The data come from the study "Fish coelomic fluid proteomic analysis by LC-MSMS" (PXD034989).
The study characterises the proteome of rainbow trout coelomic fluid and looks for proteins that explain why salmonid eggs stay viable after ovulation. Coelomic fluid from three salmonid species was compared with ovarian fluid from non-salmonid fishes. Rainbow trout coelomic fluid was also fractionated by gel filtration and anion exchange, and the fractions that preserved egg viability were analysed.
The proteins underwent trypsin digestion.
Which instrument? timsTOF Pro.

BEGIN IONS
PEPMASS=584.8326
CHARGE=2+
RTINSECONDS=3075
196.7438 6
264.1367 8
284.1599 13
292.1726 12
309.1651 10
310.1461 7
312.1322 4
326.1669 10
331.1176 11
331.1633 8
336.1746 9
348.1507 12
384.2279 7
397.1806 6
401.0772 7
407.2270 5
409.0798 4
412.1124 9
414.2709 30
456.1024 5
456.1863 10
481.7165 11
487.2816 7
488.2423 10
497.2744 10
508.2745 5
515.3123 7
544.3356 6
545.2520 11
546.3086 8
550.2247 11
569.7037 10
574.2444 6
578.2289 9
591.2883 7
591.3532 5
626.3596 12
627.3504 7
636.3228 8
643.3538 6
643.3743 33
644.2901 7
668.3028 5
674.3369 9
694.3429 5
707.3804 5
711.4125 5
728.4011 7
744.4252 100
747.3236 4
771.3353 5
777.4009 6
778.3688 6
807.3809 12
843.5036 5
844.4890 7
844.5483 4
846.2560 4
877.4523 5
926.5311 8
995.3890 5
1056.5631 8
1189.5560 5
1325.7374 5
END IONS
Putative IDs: {"[Gln->pyro-Glu]-QITVTQTPAVK": "99%"}
Calculated mass: 1167.6499 Da; Residues the ladder does not order: Q1-T3, P8-K11
Identified fragments:
414.2709: y4
515.3123: y5 +T
643.3743: y6 +Q
744.4252: y7 +T
843.5036: y8 +V
326.1669: b3 +[Gln->pyro-Glu]-QIT
626.3596: y6-NH3
926.5311: y9-H2O
407.2270: b4-H2O
508.2745: b5-H2O
636.3228: b6-H2O
331.1633: int. TQT